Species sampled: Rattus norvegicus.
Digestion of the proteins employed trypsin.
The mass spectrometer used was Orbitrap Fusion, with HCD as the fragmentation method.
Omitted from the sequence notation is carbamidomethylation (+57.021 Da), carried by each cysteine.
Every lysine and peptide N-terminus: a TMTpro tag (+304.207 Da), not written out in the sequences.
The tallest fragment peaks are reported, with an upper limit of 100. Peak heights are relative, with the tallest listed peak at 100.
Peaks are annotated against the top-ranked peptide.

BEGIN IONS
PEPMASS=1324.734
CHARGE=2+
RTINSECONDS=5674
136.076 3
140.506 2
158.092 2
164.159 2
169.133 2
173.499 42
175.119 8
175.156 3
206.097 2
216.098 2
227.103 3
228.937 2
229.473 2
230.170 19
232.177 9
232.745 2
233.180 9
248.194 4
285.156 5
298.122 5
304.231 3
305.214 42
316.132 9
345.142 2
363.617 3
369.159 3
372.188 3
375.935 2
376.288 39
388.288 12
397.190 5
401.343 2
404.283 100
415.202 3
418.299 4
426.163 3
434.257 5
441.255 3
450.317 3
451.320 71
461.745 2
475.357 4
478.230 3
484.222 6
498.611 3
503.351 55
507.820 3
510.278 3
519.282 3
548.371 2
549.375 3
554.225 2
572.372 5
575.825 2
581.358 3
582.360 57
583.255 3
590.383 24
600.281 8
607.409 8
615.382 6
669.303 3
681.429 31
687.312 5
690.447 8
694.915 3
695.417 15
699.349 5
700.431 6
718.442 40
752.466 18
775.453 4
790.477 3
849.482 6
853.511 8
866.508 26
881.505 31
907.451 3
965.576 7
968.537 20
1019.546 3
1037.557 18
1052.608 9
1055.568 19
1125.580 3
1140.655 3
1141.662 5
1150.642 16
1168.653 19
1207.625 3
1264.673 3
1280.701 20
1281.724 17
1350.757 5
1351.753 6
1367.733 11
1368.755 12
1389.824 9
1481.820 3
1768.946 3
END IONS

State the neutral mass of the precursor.
2647.453 Da, where the mass equals 2 times (m/z − 1.00728).

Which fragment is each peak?
451.320 y1 | 582.360 y2 | 681.429 y3 | 752.466 y4 | 866.508 y5 | 965.576 y6 | 1052.608 y7 | 1280.701 y9 | 1367.733 y10 | 404.283 b1 | 503.351 b2 | 590.383 b3 | 718.442 b4 | 881.505 b5 | 968.537 b6 | 1055.568 b7 | 1168.653 b8 | 849.482 y5-NH3 | 572.372 b3-H2O | 700.431 b4-H2O | 1037.557 b7-H2O | 1150.642 b8-H2O | 1350.757 b10-H2O | 1351.753 b10-NH3 | 376.288 a1 | 475.357 a2 | 690.447 a4 | 853.511 a5 | 1140.655 a8 | 216.098 int(SQ) | 285.156 int(VNA) | 298.122 int(SPM-H2O) | 316.132 int(SPM) | 372.188 int(SVNA) | 415.202 int(PMSV) | 478.230 int(VSQY) | 600.281 int(PMSVNA) | 136.076 immonium Y | 305.214 tag ion

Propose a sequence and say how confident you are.
VVSQYSSLLSPMSVNAVMK - firm

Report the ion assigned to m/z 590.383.
m/z 590.383 is assigned as b3, that is, the first 3 residues (VVS), charge 1+.